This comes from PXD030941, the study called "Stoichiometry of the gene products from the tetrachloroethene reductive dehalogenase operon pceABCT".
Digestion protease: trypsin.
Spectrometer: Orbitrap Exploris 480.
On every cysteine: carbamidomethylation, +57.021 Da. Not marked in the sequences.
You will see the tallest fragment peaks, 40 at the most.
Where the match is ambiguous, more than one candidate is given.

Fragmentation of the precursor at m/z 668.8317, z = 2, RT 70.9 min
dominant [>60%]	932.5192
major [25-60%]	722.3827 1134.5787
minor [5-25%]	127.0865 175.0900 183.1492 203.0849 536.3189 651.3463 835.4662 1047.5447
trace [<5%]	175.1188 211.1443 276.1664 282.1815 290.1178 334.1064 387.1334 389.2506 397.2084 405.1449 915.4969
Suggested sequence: AMSDPIADFLTR [confident]
Modified residues: none | Error: -0.3 ppm | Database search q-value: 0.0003 | Neutral mass: 1335.649 Da | Residues whose order the peaks leave open: A1-M2
Fragment matches: y8 932.5192 | y10 1134.5787 | y6 722.3827 | a2 175.0900 | y4 536.3189 | y7 835.4662 | b2 203.0849 | y9 1047.5447 | y5 651.3463 | internal PI-CO 183.1492 | internal PI 211.1443 | internal DPIA 397.2084 | y1 175.1188 | b3 290.1178 | b4-H2O 387.1334 | y8-NH3 915.4969 | internal MSD 334.1064 | y3 389.2506 | b4 405.1449 | internal PIA 282.1815 | y2 276.1664